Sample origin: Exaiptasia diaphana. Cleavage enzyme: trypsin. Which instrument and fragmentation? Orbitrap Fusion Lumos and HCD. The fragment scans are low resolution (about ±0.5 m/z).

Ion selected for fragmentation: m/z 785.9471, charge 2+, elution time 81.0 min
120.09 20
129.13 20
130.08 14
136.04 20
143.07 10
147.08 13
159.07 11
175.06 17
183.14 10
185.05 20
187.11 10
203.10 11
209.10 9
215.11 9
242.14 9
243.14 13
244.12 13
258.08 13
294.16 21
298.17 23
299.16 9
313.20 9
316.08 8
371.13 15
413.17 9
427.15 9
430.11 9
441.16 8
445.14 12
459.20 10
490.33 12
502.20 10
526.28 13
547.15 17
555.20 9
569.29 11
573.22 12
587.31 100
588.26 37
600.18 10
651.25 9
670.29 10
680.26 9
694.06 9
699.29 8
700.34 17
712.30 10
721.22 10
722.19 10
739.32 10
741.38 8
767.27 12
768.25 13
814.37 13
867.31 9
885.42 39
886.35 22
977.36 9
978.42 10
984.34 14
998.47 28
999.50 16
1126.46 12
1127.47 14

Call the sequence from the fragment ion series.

Charge 2+ and m/z 785.9471 put the neutral mass of the precursor at 1569.880 Da.

The y ions, taken from the C-terminus, build up from water plus a proton (19.018):
y1 147.08: +128.06 = K/Q
y2 294.16: +147.08 = F
y4 490.33: +196.17 = a gap, perhaps P + V
y5 587.31: +96.98 = P
y6 700.34: +113.03 = L/I
y7 814.37: +114.03 = N
y8 885.42: +71.05 = A
y9 998.47: +113.05 = L/I
y10 1126.46: +127.99 = K/Q
What remains between the final y ion and the whole peptide (MH+)? 444.43 = an open gap

b series from the N-terminal end, starting value H+ (1.007):
b2 203.10: +202.09 = a gap, perhaps A + M, or D + S, or T + T
b3 316.08: +112.98 = L/I
b4 445.14: +129.06 = E
b5 573.22: +128.08 = K/Q

That gives <gap 202.09>LE(K/Q)LANLP<gap 196.17>F(K/Q); these steps do not settle the rest. Any L could be I.

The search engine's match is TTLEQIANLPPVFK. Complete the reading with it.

- TT: calculated 202.095, observed 202.09
- PV: calculated 196.121, observed 196.17
Whole peptide: calculated 1569.877 Da, measured 1569.880.

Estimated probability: 0.99
Annotation:
120.09: Imm-F
147.08: y1
175.06: a2
185.05: b2-18
203.10: b2
294.16: y2
298.17: b3-18
316.08: b3
427.15: b4-18
445.14: b4
490.33: y4
555.20: b5-18
569.29: y5-18
573.22: b5
587.31: y5
588.26: y5 M+1
700.34: y6
739.32: b7-18
814.37: y7
885.42: y8
886.35: y8 M+1
998.47: y9
999.50: y9 M+1
1126.46: y10